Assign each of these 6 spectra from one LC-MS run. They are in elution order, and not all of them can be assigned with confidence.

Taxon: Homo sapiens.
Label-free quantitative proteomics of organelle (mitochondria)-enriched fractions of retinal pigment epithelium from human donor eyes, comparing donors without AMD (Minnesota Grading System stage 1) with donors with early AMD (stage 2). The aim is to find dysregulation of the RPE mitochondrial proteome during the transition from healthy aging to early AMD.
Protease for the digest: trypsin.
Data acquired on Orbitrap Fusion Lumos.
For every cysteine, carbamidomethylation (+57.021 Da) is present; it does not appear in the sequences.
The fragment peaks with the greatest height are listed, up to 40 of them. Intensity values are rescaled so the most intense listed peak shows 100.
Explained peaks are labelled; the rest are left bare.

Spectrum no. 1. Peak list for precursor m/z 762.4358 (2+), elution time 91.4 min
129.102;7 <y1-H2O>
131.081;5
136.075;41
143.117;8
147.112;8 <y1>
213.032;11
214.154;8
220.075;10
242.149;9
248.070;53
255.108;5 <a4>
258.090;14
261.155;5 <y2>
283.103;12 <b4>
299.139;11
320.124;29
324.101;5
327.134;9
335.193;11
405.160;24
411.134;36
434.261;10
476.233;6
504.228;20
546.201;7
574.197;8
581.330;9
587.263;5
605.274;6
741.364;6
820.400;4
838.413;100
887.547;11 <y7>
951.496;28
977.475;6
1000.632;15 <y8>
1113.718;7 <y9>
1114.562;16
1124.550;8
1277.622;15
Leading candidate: D(-18.01)GGAQLLFRPLLNK (outside chance)

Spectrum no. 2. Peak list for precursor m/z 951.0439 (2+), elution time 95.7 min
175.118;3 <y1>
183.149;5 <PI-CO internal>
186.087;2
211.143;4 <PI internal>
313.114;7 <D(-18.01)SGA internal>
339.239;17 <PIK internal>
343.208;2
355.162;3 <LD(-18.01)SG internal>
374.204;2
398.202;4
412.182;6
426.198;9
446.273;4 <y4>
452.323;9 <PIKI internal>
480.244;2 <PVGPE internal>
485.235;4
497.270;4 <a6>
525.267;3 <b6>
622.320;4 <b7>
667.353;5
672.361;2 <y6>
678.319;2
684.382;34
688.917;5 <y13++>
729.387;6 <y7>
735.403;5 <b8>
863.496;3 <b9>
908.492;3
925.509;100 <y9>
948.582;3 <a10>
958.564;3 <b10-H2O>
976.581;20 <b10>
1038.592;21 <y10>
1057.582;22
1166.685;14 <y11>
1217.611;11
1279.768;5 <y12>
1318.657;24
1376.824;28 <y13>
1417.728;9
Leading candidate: VLD(-18.01)SGAPIKIPVGPETLGR (favoured); VLDS(-18.01)GAPIKIPVGPETLGR (outside chance)
The peaks do not settle the modification site.
Protein's organism: Homo sapiens

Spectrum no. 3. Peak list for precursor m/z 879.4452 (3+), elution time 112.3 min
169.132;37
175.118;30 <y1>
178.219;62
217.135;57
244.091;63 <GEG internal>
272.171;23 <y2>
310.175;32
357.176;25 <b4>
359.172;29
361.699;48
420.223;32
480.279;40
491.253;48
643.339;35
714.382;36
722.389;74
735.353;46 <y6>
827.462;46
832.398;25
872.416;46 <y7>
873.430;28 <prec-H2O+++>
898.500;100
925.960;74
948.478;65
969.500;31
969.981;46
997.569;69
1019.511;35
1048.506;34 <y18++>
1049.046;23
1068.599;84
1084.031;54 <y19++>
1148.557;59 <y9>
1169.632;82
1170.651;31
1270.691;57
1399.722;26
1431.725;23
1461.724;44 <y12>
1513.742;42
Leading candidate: LGEGIAASPEHIDVVYLHGYGWPR (probable)
Backbone bonds with an ion: 9 of 23; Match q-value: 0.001; Protein's organism: Homo sapiens

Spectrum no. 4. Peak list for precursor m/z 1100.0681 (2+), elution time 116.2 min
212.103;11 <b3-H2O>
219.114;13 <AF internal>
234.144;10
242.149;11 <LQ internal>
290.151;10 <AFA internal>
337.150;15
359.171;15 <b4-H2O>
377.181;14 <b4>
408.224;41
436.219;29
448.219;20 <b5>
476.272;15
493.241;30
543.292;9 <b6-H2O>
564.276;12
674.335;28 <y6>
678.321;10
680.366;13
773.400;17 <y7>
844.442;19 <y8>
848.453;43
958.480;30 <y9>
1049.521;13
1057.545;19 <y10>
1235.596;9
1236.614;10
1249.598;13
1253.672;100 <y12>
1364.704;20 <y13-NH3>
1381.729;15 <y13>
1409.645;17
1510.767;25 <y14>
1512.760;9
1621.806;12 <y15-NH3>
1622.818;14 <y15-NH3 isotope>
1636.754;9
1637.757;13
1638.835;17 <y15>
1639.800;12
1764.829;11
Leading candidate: ASAFALQEQPVVNAVID(-18.01)DTTK (outside chance); ASAFALQEQPVVNAVIDD(-18.01)TTK (outside chance); ASAFALQEQPVVNAVIDDT(-18.01)TK (outside chance); ASAFALQEQPVVNAVIDDTT(-18.01)K (outside chance)
The peaks do not settle the modification site.
Protein's organism: Homo sapiens

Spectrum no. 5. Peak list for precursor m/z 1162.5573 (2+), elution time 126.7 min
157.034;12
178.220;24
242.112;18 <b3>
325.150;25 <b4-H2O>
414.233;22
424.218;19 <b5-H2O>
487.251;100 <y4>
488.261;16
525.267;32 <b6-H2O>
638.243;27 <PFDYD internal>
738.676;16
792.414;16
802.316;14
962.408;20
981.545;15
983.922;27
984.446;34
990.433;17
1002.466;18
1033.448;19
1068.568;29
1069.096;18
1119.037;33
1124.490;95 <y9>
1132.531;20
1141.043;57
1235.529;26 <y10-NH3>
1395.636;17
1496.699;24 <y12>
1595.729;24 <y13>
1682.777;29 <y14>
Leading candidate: PGSTVTVSVMLQPFDYDPNEK (probable)
Backbone bonds with an ion: 6 of 20; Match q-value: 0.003; Protein's organism: Homo sapiens

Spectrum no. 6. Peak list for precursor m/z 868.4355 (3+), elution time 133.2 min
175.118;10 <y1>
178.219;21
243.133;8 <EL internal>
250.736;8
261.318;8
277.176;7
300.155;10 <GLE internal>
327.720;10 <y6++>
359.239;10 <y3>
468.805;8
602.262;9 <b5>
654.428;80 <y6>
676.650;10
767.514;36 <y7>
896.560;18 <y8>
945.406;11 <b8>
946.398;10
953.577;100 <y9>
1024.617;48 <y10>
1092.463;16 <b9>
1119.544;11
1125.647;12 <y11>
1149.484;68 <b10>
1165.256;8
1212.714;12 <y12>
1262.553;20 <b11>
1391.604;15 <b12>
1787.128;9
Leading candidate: TFSHELS(+27.99)DFGLESTAGEIPVVAIR (favoured); TFS(+27.99)HELSDFGLESTAGEIPVVAIR (outside chance); (+27.99)-TFSHELSDFGLESTAGEIPVVAIR (outside chance)
The peaks do not settle the modification site.